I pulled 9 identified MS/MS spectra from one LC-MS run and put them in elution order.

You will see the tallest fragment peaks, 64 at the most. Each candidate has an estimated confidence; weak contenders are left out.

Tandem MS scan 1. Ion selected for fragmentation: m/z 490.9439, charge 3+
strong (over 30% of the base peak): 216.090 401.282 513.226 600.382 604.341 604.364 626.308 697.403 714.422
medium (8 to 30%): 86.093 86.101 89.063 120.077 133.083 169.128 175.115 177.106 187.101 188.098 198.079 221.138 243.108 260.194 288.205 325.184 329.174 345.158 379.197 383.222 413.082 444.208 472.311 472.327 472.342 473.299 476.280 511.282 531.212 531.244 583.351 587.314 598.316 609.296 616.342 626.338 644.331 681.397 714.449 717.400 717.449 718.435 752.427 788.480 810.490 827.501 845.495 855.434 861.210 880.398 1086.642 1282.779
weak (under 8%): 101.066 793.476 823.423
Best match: VSPTQLGAILC[Carbamidomethyl]ALK
Certainty: 90%
Intensity explained: 14%
Species: Helicobacter pylori
Neutral mass: 1469.810 Da
Peak annotations:
ion	m/z
y2	260.194
y5	604.341
y6	717.449
y7	788.480
y8	845.495
y10	1086.642
b2	187.101
b6	626.338
y5-NH3	587.314

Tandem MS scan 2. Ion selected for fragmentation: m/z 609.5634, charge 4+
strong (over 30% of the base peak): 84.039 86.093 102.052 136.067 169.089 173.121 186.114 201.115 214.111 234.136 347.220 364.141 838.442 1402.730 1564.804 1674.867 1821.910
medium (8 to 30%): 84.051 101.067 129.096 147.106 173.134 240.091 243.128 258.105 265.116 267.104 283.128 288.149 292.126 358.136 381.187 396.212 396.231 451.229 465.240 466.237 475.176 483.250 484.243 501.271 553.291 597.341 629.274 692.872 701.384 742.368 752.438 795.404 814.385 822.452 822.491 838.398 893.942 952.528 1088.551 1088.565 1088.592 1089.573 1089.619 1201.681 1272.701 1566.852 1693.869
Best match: NVSLSIEQYEAIHEAYQILSK
Certainty: 99%
Intensity explained: 35%
Species: Helicobacter pylori
Neutral mass: 2434.224 Da
Peak annotations:
ion	m/z
y2	234.136
y3	347.220
y7	822.491
y9	1088.565
y10	1201.681
y11	1272.701
y12++	701.384
y13	1564.804
y15	1821.910
b2	214.111
b5	501.271
y12-NH3++	692.872
y14-H2O	1674.867
y14-NH3++	838.398
b4-H2O	396.231
b5-H2O	483.250
b5-NH3	484.243
b6-NH3	597.341
int(EAIH)	451.229
y9 13C	1089.573

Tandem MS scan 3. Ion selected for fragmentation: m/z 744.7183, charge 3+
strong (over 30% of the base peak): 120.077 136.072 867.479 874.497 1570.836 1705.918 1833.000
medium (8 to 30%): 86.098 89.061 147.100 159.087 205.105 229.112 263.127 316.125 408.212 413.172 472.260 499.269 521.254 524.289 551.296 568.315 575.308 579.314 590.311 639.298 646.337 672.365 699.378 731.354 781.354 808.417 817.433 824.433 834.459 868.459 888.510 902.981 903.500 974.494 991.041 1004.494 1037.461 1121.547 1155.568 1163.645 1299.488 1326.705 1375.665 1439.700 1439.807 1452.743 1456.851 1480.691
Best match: LEYRRLYSVYLNYVFAY
Certainty: 90%
Intensity explained: 28%
Neutral mass: 2231.133 Da
Peak annotations:
ion	m/z
y4	499.269
b10++	672.365
b11	1456.851
b12	1570.836
b13++	867.479
b14	1833.000
b9-NH3	1163.645
b10-NH3	1326.705
b11-NH3	1439.807
Imm-L/I	86.098

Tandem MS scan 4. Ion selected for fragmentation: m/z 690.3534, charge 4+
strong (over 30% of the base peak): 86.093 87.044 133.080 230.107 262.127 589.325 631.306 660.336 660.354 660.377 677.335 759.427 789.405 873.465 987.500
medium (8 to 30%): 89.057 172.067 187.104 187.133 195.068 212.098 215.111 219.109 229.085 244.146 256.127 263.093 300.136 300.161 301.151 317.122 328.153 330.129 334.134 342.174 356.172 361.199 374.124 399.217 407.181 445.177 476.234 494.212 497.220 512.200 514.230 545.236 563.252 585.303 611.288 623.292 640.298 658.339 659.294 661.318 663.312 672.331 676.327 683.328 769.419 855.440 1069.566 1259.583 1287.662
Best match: TQFDALIGNANNLVSNVNNVALDVDK
Certainty: 99%
Intensity explained: 45%
Neutral mass: 2757.384 Da
Peak annotations:
ion	m/z
y3	361.199
y4	476.234
y5	589.325
y6	660.354
y7	759.427
y8	873.465
y9	987.500
y12	1287.662
b2	230.107
b5	563.252
b6	676.327
b7	789.405
b12	1259.583
y8-H2O	855.440
y10-NH3	1069.566
b2-H2O	212.098
b5-H2O	545.236
b6-H2O	658.339
b6-NH3	659.294
int(VSN)	301.151
int(DVD)	330.129
int(FDA)	334.134
int(NNL)	342.174
int(VALD)	399.217

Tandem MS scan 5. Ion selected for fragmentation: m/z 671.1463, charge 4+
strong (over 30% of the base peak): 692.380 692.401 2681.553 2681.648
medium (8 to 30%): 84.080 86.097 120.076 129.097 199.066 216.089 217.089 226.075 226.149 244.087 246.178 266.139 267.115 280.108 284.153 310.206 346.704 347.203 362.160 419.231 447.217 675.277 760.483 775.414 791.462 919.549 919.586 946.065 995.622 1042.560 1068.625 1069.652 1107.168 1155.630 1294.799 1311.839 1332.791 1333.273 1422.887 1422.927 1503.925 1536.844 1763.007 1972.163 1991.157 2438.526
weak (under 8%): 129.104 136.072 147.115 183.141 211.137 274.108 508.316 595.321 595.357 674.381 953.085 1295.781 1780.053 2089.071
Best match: NEPKPLVFNIIRDIIKVPSVYVK
Certainty: 90%
Intensity explained: 44%
Neutral mass: 2680.556 Da
Peak annotations:
ion	m/z
y1	147.115
y2	246.178
y4	508.316
y5	595.357
y6	692.401
y6++	346.704
y7	791.462
y8	919.549
y19++	1107.168
y21	2438.526
b2	244.087
b13	1536.844
b15	1763.007
b16++	946.065
b17++	995.622
y1-H2O	129.104
y6-H2O	674.381
b2-H2O	226.075
b17-H2O	1972.163
precursor	2681.553
Imm-K-NH3	84.080
Imm-L/I	86.097

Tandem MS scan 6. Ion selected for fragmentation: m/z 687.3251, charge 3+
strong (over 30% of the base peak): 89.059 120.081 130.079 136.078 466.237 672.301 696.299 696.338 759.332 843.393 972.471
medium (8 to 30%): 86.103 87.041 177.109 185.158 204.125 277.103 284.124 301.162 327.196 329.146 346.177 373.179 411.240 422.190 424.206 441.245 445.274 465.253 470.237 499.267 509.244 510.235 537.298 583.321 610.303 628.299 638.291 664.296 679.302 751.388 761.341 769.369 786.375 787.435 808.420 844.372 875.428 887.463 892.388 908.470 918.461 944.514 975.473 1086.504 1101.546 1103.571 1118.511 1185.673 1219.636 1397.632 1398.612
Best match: EFLEHLGYEVFC[Carbamidomethyl]AFNGK
Certainty: 90%
Intensity explained: 26%
Species: Helicobacter pylori
Neutral mass: 2058.953 Da
Peak annotations:
ion	m/z
y2	204.125
y4	465.253
y6	696.299
y7	843.393
y7++	422.190
y15++	892.388
b6	769.369
b9	1118.511
y3-NH3	301.162
y6-NH3	679.302
b5-H2O	638.291
b6-H2O	751.388
b7-H2O	808.420
Imm-F	120.081
Imm-Y	136.078

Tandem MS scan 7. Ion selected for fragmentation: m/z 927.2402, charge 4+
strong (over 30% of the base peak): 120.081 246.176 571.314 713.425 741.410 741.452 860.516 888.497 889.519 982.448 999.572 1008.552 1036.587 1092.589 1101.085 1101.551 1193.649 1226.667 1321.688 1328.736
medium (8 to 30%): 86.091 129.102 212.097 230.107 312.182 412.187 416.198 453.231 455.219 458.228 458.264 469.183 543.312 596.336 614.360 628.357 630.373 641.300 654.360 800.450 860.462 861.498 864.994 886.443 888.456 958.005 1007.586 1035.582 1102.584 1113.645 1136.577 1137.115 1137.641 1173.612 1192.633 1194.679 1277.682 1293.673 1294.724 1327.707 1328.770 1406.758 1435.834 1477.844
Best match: ERTTIGLFFGAQIAGQTWSTNVTNLLSGQRPDVK
Certainty: 90%
Intensity explained: 35%
Neutral mass: 3704.932 Da
Peak annotations:
ion	m/z
y2	246.176
y4	458.264
y5	614.360
y8	886.443
y9	999.572
y11	1226.667
y12	1327.707
y16++	864.994
y17++	958.005
y18++	1008.552
y20++	1101.085
y21++	1136.577
b11	1193.649
b12	1321.688
y1-H2O	129.102
y5-H2O	596.336
y20-NH3++	1092.589
b6-NH3	641.300
int(QTW)	416.198
Imm-F	120.081

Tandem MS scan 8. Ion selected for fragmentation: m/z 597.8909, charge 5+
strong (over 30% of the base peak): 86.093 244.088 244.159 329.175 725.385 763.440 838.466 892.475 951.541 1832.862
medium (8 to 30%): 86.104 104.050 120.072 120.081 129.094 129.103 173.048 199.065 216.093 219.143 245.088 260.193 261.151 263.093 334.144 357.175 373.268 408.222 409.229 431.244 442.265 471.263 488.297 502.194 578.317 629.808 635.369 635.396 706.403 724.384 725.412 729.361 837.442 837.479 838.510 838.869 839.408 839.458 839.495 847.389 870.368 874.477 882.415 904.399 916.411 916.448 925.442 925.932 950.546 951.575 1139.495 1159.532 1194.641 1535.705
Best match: GVSAHQITTGEAC[Carbamidomethyl]HLEASMIEGAFDLLK
Certainty: 90%
Intensity explained: 32%
Species: Helicobacter pylori
Neutral mass: 2984.418 Da
Peak annotations:
ion	m/z
y2	260.193
y3	373.268
y4	488.297
y5	635.369
y6	706.403
y7	763.440
y8	892.475
y15++	837.442
b18++	925.442
y4-NH3	471.263
y8-H2O	874.477
b18-NH3	1832.862
b18-H2O++	916.411
a2	129.103
Imm-L/I	86.093
Imm-M	104.050
Imm-F	120.081
b18++ 13C	925.932

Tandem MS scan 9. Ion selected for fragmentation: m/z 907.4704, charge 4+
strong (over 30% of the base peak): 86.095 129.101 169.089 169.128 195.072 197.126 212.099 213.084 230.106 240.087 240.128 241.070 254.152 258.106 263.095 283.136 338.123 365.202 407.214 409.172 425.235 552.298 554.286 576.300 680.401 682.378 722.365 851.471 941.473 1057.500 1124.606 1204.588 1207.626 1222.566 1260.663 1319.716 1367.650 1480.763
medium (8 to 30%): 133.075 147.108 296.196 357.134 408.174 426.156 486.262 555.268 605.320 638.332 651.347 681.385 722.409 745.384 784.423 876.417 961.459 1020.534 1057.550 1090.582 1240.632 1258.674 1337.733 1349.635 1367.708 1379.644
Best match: QEPAPVVEEKPAIESGTIIASIYFDFDKYEIK
Certainty: 90%
Intensity explained: 51%
Neutral mass: 3625.852 Da
Peak annotations:
ion	m/z
y1	147.108
y4	552.298
y5	680.401
y8	1057.500
y10	1367.650
y11	1480.763
y14++	876.417
y22++	1260.663
b2	258.106
b10++	554.286
b11	1204.588
b12++	638.332
y1-H2O	129.101
y10-H2O	1349.635
b2-H2O	240.087
b3-NH3	338.123
b4-H2O	408.174
b4-NH3	409.172
b9-H2O	961.459
b10-NH3	1090.582
b12-NH3	1258.674
a2	230.106
int(PVV)	296.196
int(PVVE)	425.235
int(PAIESG)	555.268
int(PVVEEK)	682.378
Imm-L/I	86.095

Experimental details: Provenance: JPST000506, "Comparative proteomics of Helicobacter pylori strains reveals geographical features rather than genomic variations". Experimental condition: organism: Helicobacter pylori. Cleaved with trypsin.